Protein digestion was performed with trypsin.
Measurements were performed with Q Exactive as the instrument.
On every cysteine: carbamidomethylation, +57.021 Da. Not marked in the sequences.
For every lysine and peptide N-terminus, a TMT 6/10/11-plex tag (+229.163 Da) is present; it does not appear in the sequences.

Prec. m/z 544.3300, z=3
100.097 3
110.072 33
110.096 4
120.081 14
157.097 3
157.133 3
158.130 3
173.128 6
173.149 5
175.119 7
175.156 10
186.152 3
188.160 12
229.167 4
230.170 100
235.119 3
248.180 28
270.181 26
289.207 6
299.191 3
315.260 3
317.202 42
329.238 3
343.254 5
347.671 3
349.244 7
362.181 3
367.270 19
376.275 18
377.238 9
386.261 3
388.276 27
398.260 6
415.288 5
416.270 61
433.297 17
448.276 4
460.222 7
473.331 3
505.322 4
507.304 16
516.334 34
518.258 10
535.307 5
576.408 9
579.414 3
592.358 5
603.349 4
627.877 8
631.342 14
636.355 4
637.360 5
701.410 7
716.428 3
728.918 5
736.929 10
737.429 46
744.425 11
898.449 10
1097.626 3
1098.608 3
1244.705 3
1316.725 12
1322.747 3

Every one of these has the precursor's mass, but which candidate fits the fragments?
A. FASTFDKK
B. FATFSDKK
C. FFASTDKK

The answer is A. Looking at matched b and y ions, we get 9 for A, 7 for B and 5 for C.

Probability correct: 99%
Interpreted peaks:
m/z 230.170: tag ion
m/z 416.270: y3-NH3++
m/z 367.270: y2++
m/z 376.275: y1
m/z 120.081: F immonium
m/z 898.449: b6
m/z 377.238: b1
m/z 627.877: y7++
m/z 349.244: a1
m/z 592.358: y6++
m/z 535.307: b3
m/z 448.276: b2
m/z 636.355: b4